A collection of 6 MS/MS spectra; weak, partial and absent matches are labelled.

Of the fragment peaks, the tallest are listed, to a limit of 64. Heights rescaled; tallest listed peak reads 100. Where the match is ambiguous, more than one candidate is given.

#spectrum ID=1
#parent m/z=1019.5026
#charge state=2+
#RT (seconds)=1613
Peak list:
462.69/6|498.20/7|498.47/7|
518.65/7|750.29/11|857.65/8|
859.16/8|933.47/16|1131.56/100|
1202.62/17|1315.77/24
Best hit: LSSSSSSSLAPTPPSSSTTTR
Estimated confidence: about even
Annotated peaks:
* 933.47 = y9+
* 1131.56 = y11+
* 1202.62 = y12+

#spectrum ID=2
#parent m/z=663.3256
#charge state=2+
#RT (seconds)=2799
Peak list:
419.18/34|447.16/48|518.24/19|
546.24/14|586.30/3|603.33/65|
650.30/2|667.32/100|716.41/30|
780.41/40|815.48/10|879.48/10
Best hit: (-17.03)-QGMFVIPFM(+15.99)TR
Estimated confidence: highly likely
Mods: cyclisation to pyroglutamate on the N-terminus and oxidation on M9; Calculated mass: 1324.6308 Da; Precursor error: +4.4 ppm; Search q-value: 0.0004; Taxon: Arabidopsis thaliana
Annotated peaks:
* 419.18 = a4+
* 447.16 = b4+
* 518.24 = a5+
* 546.24 = b5+
* 603.33 = y5-CH4SO+
* 650.30 = y5-NH3+
* 667.32 = y5+
* 716.41 = y6-CH4SO+
* 780.41 = y6+
* 815.48 = y7-CH4SO+
* 879.48 = y7+

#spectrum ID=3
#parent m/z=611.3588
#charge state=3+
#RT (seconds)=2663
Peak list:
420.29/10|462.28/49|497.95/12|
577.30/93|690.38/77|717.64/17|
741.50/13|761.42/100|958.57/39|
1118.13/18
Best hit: LKDLLFLDLALDSTVR
Estimated confidence: highly likely
Mods: none; Calculated mass: 1831.0455 Da; Precursor error: +4.9 ppm; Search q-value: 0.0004
Annotated peaks:
* 577.30 = y5+
* 690.38 = y6+
* 761.42 = y7+
* 958.57 = b8+

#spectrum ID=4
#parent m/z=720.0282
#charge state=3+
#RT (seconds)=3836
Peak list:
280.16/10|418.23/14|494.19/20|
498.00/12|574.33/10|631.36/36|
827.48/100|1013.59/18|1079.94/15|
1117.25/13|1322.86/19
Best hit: GMDVVDM(+15.99)GNPLSVPVGGATLGR
Estimated confidence: less likely
Lower-ranked matches: GM(+15.99)DVVDMGNPLSVPVGGATLGR (less likely)
These differ only in where the modification sits.
Annotated peaks for the leading candidate:
* 574.33 = y6+
* 631.36 = y7+
* 827.48 = y9+
* 1013.59 = y11+

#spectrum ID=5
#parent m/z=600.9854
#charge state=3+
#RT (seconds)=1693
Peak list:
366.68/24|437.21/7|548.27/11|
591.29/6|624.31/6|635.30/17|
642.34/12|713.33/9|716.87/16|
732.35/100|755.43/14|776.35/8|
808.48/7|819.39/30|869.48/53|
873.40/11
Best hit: LKAEEALNISPSAENSK
Estimated confidence: highly likely
Mods: none; Calculated mass: 1799.9265 Da; Precursor error: +4.4 ppm; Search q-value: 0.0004
Annotated peaks:
* 366.68 = y7++
* 548.27 = y5+
* 635.30 = y6+
* 642.34 = b6+
* 732.35 = y7+
* 755.43 = b7+
* 819.39 = y8+
* 869.48 = b8+

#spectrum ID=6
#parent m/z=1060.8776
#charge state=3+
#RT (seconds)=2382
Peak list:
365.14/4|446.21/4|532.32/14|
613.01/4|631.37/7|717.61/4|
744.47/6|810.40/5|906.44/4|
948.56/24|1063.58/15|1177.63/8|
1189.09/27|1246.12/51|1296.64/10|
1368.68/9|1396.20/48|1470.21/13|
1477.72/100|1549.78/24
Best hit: IIYGGSVNGGNSAELAKEEDIDGFLVGGASLK
Estimated confidence: highly likely
Mods: none; Calculated mass: 3179.5986 Da; Precursor error: +3.9 ppm; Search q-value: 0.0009; Taxon: Arabidopsis thaliana
Annotated peaks:
* 365.14 = int(YGGS)
* 532.32 = y6+
* 631.37 = y7+
* 744.47 = y8+
* 948.56 = y10+
* 1063.58 = y11+
* 1189.09 = y24++
* 1246.12 = y25++
* 1396.20 = y29++
* 1477.72 = y30++
* 1549.78 = y15+

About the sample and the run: Organism(s): Arabidopsis thaliana. Digestion protease: trypsin. Spectra from Q Exactive.